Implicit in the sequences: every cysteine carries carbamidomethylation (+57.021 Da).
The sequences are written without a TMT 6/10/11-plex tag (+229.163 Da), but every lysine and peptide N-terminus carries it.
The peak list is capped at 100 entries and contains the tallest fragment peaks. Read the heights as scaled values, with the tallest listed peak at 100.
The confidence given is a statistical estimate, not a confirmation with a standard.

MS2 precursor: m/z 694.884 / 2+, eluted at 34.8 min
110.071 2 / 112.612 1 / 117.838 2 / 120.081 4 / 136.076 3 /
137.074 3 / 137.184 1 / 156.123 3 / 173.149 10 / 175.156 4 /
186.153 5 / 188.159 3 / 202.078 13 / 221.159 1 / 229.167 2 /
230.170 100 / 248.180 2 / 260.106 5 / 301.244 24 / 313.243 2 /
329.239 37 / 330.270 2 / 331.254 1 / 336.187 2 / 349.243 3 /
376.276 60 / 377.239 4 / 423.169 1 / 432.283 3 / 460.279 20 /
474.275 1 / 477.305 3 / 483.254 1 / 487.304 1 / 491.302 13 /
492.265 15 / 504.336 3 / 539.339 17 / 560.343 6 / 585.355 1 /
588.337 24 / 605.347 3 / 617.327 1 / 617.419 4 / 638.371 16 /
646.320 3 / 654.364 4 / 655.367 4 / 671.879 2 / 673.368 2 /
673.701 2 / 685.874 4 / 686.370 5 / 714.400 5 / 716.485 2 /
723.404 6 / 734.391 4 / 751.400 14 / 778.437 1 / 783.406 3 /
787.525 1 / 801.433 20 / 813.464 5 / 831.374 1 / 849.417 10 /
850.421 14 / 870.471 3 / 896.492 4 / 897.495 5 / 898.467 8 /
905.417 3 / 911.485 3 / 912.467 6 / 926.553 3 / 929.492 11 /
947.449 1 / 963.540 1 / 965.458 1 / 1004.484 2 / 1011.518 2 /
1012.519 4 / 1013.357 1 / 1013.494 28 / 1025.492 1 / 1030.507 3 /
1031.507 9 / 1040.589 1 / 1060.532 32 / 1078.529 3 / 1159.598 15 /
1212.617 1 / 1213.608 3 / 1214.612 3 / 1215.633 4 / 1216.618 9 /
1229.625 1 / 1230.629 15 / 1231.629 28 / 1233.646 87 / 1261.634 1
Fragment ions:
y1 +K 376.276
y2 +D 491.302
y3 +F 638.371
y4 +Y 801.433
y5 +Q 929.492
y6 +M 1060.532
b1 +V 329.239
b2 +M 460.279
b3 +Q 588.337
b4 +Y 751.400
b5 +F 898.467
b6 +D 1013.494
y2-17 474.275
y5-18 911.485
y5-17 912.467
a1 301.244
a2 432.283
a3 560.343
a4 723.404
a5 870.471
parent-18^2 685.874
parent-17^2 686.370
int(MQ) 260.106
int(MQY) 423.169
immonium F 120.081
immonium Y 136.076
intact tag 230.170
Shortlist: {"VMQYFDK": "confident, 99%"}
Elemental formula: C59[13C]8H103N11[15N]2O16S; Theoretical neutral mass: 1387.7576 Da; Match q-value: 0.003; Neutral mass: 1387.753 Da; Residues whose order the peaks leave open: none

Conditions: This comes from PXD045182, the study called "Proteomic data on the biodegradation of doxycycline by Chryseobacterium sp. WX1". The material is from Chryseobacterium sp. P567. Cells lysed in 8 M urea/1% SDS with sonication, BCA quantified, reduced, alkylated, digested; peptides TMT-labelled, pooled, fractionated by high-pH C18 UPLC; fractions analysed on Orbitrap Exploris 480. Recorded for this sample: strain: WX1; material: cells; time: 24 h; medium: doxycycline degradation medium. The protease used was trypsin. Fragment spectra were generated by HCD and measured on Orbitrap Exploris 480.